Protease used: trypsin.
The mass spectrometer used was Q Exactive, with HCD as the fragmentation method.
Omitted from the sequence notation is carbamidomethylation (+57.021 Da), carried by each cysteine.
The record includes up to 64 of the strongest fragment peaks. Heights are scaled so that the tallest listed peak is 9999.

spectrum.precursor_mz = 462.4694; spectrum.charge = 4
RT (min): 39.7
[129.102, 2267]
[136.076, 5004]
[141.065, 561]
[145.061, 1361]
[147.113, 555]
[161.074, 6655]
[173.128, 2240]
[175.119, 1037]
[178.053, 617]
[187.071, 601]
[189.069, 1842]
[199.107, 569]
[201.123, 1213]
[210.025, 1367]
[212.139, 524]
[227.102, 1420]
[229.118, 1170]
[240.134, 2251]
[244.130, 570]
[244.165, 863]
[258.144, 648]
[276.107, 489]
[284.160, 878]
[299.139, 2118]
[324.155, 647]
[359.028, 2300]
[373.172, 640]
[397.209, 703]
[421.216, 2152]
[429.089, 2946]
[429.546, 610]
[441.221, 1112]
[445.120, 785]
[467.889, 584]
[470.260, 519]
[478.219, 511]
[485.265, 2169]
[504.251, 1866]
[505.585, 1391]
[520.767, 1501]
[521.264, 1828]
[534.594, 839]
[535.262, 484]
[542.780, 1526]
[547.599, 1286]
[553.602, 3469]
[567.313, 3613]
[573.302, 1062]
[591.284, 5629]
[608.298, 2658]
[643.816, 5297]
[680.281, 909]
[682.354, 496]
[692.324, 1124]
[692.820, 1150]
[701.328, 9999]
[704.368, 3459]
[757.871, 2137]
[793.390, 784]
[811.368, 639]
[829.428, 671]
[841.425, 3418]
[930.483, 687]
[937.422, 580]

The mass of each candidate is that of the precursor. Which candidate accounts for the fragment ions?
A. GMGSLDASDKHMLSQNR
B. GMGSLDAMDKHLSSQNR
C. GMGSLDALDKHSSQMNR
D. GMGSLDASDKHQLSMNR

B

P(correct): 99%
Assignments: 175.119 (y(1)) | 504.251 (y(4)) | 591.284 (y(5)) | 704.368 (y(6)) | 841.425 (y(7)) | 421.216 (y(7)++) | 485.265 (y(8)++) | 542.780 (y(9)++) | 608.298 (y(10)++) | 643.816 (y(11)++) | 429.546 (y(11)+++) | 701.328 (y(12)++) | 467.889 (y(12)+++) | 757.871 (y(13)++) | 505.585 (y(13)+++) | 534.594 (y(14)+++) | 553.602 (y(15)+++) | 189.069 (b(2)) | 692.324 (y(12)-H2O++) | 692.820 (y(12)-NH3++) | 161.074 (a(2)) | 145.061 (internal GS) | 173.128 (internal SL-CO) | 187.071 (internal DA) | 201.123 (internal SL) | 229.118 (internal LD) | 240.134 (internal GSL-H2O) | 244.130 (internal DK) | 258.144 (internal GSL) | 373.172 (internal GSLD)